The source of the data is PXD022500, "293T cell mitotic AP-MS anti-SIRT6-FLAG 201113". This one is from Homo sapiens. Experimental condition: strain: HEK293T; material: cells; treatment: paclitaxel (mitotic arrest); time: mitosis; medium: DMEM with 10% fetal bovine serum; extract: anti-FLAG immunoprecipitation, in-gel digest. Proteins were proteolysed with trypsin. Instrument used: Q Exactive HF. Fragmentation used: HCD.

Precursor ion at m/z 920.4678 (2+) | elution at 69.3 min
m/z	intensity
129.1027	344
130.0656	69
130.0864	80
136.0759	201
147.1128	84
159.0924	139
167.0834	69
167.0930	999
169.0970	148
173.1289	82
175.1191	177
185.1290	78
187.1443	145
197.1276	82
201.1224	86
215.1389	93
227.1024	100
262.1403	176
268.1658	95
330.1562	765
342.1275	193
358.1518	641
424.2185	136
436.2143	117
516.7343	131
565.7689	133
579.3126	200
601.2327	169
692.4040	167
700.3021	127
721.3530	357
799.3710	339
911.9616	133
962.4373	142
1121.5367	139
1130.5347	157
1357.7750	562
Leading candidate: H(+57.02)YAGDVVYSVIGFIDK [0.55]; else (+57.02)-HYAGDVVYSVIGFIDK [0.15]
The peaks do not settle the modification site.
Assigned peaks (first sequence):
129.1027  y1-H2O
130.0864  y1-NH3
136.0759  immonium Y
147.1128  y1
167.0930  a1
262.1403  y2
330.1562  a2
358.1518  b2
565.7689  b10-H2O++
579.3126  y5
601.2327  b5
692.4040  y6
700.3021  b6
799.3710  b7
911.9616  precursor-NH3++
962.4373  b8
1130.5347  b10-H2O